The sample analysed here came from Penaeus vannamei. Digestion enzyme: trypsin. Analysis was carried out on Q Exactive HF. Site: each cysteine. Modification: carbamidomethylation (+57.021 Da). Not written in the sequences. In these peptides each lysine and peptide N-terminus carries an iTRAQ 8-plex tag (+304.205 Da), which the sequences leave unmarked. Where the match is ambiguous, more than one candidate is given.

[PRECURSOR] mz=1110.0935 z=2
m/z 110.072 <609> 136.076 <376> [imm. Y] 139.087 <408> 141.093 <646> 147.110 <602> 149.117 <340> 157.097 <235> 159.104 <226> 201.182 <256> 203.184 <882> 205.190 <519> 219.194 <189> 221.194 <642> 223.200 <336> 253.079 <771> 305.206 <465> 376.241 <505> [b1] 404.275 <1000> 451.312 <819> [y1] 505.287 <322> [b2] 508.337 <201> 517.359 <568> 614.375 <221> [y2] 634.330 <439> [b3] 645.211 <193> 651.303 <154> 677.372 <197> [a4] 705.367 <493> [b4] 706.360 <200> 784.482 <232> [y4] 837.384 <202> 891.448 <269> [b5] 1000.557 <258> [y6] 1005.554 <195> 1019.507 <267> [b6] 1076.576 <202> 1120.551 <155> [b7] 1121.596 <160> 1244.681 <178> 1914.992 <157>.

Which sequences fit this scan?
  AEEAWQTVSEGLYK, secure, 99%

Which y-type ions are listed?
y1, y2, y4 and y6.

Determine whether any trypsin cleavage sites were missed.
None present.